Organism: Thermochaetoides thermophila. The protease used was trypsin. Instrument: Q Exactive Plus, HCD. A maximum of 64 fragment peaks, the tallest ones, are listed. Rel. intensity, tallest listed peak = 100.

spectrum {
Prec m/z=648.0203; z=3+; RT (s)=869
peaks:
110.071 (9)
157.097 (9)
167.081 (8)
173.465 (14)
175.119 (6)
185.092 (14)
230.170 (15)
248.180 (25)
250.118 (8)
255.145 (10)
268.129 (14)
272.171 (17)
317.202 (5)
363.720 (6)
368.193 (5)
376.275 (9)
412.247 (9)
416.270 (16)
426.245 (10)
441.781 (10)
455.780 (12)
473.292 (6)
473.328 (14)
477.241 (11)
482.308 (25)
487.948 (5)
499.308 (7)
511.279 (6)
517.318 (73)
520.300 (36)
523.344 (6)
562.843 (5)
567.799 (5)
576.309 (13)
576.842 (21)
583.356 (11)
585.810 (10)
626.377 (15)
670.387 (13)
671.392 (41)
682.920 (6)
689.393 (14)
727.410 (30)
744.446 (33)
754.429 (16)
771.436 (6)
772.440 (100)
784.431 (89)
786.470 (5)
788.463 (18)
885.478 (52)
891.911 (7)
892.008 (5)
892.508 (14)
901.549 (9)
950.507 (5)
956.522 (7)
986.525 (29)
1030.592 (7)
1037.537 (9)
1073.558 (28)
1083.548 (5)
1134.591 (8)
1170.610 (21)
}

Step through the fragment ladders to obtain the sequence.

The precursor is at m/z 648.0203, its charge is 3+, and its neutral mass is 1941.039 Da.

The y ladder begins at 19.018 (water plus a proton) and is read from the C-terminus:
y1 175.119: +156.101 = R
y2 272.171: +97.052 = P
y4 482.308: +210.137 = tentatively L/I + P, order unknown
y5 583.356: +101.048 = T
y6 670.387: +87.031 = S
y7 727.410: +57.023 = G
y8 784.431: +57.021 = G
y9 885.478: +101.047 = T
y10 986.525: +101.047 = T
y11 1073.558: +87.033 = S
y12 1170.610: +97.052 = P
The whole peptide (MH+) lies 771.44 above the last y ion, matching a gap, left open

The b ions, taken from the N-terminus, build up from a proton (1.007):
b1 317.202: +316.195 = S with the terminal +229.16
b2 416.270: +99.068 = V
b3 517.318: +101.048 = T
b5 671.392: +154.074 = tentatively G + P, order unknown
b6 772.440: +101.048 = T
b8 956.522: +184.082 = tentatively P + S, order unknown

Combined: (+229.16)-SVT(154.074 Da)TPSTTGGST(210.137 Da)PR. These steps give only the mass of each gap.

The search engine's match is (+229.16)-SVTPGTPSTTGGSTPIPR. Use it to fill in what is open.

154.074 = PG (calculated 154.074)
210.137 = PI (calculated 210.137)
Total: 1941.037 Da calculated, 1941.039 Da from the precursor.

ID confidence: 0.99
Peak assignments: b6 (772.44) | y8 (784.43) | b3 (517.32) | y9 (885.48) | b5 (671.39) | a6 (744.45) | y7 (727.41) | y10 (986.53) | y11 (1073.56) | y4 (482.31) | y12 (1170.61) | y2 (272.17) | b2 (416.27) | b6-18 (754.43) | intact tag (230.17) | internal PS (185.09) | y6 (670.39) | y5 (583.36) | y2-17 (255.15) | y12^2 (585.81) | internal PS-28 (157.10) | internal PS-18 (167.08) | b3-18 (499.31) | b8 (956.52) | y1 (175.12) | b1 (317.20)